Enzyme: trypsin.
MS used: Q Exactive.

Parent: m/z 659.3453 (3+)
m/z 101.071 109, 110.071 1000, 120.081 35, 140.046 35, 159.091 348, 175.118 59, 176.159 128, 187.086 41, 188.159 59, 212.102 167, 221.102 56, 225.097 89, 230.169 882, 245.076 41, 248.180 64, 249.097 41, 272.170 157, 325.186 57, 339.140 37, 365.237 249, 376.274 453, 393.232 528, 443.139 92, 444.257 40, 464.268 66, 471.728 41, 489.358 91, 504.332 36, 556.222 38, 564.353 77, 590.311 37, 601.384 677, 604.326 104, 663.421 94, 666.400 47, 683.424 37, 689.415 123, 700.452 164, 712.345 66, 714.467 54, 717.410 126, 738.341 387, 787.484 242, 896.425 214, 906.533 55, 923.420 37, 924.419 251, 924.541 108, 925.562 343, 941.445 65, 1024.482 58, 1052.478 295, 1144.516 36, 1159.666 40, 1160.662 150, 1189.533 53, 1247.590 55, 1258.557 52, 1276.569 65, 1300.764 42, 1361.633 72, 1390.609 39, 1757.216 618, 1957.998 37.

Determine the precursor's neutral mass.
The expression (m/z − 1.00728) × 3 evaluates to 1975.014 Da.

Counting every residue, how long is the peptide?
13 amino acid residues.

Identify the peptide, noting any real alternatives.
[TMT6plex]-YAC[Carbamidomethyl]GGWQHSNPLK[TMT6plex] (firm, 99%)

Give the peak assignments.
immonium Q (101.071), immonium H (110.071), immonium W (159.091), internal-NP (212.102), internal-HS (225.097), intact tag (230.169), internal-NPL (325.186), internal-HSN (339.140), a1 (365.237), y1 (376.274), b1 (393.232), b2 (464.268), y2 (489.358), y4-NH3 (683.424), y4 (700.452), b5 (738.341), y5 (787.484), a6 (896.425), y6-H2O (906.533), b6 (924.419), y6 (924.541), a7 (1024.482), b7 (1052.478), b8 (1189.533), b9-H2O (1258.557), b9 (1276.569), b10 (1390.609)

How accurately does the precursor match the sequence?
That is an error of 0.0 ppm, since the calculated m/z is 659.3453.

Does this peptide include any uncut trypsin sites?
There are none.

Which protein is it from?
Peptidase M13 N-terminal domain-containing protein (NEMVEDRAFT_v1g131071, A7STF0), residues 25 to 37.